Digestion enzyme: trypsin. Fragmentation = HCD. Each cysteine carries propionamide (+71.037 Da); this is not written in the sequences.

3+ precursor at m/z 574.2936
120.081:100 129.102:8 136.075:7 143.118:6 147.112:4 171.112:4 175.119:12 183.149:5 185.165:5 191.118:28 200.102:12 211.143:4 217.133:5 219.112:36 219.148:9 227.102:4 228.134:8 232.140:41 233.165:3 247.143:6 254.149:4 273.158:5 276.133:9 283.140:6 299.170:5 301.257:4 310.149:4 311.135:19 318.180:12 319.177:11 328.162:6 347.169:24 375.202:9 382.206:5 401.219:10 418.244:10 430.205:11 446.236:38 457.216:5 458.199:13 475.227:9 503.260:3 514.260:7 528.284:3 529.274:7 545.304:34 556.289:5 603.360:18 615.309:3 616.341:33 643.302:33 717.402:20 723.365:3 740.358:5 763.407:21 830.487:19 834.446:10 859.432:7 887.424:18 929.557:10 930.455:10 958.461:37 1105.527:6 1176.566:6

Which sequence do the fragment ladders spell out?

Precursor: m/z 574.2936; charge: 3+; neutral mass: 1719.859 Da.

For the y series, read from the C-terminus and start from water plus a proton (19.018):
y1 175.119: +156.101 = R
y2 232.140: +57.021 = G
y3 347.169: +115.029 = D
y4 446.236: +99.067 = V
y5 545.304: +99.068 = V
y6 616.341: +71.037 = A
y7 763.407: +147.066 = F
y8 834.446: +71.039 = A
Last y -> MH+ (whole peptide): 886.42 = a stretch that the mass alone does not identify

For the b series, read from the N-terminus and start from a proton (1.007):
b? 514.260: +513.253 = a stretch that the mass alone does not identify
b? 643.302: +129.042 = E
b? 740.358: +97.056 = P
b? 887.424: +147.066 = F
b? 958.461: +71.037 = A
b? 1105.527: +147.066 = F
b? 1176.566: +71.039 = A

That gives [gap 513.253]EPFAFAVVDGR; these steps do not settle the rest.

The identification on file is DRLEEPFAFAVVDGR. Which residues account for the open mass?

DRLE accounts for the 513.253 gap (calc. 513.255).
Calculated mass 1719.858 Da; observed 1719.859 Da.

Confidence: 99%
Ions assigned: [(120.081, "imm. F"), (143.118, "internal-AV-28"), (171.112, "internal-AV"), (175.119, "y1"), (191.118, "internal-FA-28"), (219.112, "internal-FA"), (227.102, "internal-EP"), (232.140, "y2"), (273.158, "y5^2"), (318.180, "internal-FAV"), (347.169, "y3"), (382.206, "y7^2"), (446.236, "y4"), (514.260, "b4"), (545.304, "y5"), (615.309, "a5"), (616.341, "y6"), (643.302, "b5"), (740.358, "b6"), (763.407, "y7"), (834.446, "y8"), (859.432, "a7"), (887.424, "b7"), (958.461, "b8"), (1105.527, "b9"), (1176.566, "b10")]